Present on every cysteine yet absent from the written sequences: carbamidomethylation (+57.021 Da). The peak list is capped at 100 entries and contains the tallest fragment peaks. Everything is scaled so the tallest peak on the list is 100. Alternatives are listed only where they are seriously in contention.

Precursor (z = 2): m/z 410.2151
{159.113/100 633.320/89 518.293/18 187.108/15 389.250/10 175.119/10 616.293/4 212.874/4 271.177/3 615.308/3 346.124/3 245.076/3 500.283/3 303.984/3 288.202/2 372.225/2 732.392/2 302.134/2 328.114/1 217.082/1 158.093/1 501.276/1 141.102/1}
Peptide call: SVDETLR
Certainty: firm
Other possibilities: none close
Chemical formula: C33H58N10O14
Error: +2.7 ppm
Bonds covered: 6 of 6
Observed mass: 818.416 Da
Order not shown by the fragments: none
Annotation:
175.119  y1 +R
288.202  y2 +L
389.250  y3 +T
518.293  y4 +E
633.320  y5 +D
732.392  y6 +V
187.108  b2 +SV
302.134  b3 +D
158.093  y1-NH3
271.177  y2-NH3
372.225  y3-NH3
500.283  y4-H2O
615.308  y5-H2O
616.293  y5-NH3
159.113  a2
217.082  int(DE-CO)
245.076  int(DE)
328.114  int(DET-H2O)
346.124  int(DET)

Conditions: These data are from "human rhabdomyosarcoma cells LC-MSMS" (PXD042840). The sample is from Homo sapiens. Sample conditions: run type: blank. Proteins were cut into peptides with trypsin. Fragmentation: HCD; instrument: Q Exactive HF.